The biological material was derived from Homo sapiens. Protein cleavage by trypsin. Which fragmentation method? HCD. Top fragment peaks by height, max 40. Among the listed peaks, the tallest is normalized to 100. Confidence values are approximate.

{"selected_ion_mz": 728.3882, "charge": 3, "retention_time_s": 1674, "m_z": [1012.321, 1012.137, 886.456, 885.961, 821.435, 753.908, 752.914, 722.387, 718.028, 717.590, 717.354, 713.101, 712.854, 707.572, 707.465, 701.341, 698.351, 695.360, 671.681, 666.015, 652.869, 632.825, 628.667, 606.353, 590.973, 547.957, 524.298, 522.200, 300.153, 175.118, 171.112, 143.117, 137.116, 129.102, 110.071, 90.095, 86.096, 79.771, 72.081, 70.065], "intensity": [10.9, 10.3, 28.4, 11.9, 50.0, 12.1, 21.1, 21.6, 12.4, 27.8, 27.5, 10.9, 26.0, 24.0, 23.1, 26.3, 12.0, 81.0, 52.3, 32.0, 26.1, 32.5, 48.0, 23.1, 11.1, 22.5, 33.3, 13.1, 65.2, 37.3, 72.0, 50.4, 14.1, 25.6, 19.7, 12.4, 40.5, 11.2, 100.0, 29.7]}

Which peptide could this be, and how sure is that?
VAEIEHAEKEKMKEKVER, high

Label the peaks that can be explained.
72.081 is V immonium; 86.096 is L/I immonium; 110.071 is H immonium; 143.117 is a_2; 171.112 is b_2; 175.118 is y_1; 300.153 is b_3; 524.298 is y_8^2; 628.667 is y_15^3; 632.825 is b_11^2; 652.869 is y_10^2; 671.681 is y_16^3; 695.360 is y_17^3; 698.351 is b_12^2; 722.387 is precursor-H2O^3; 752.914 is y_12^2; 821.435 is y_13^2; 885.961 is y_14^2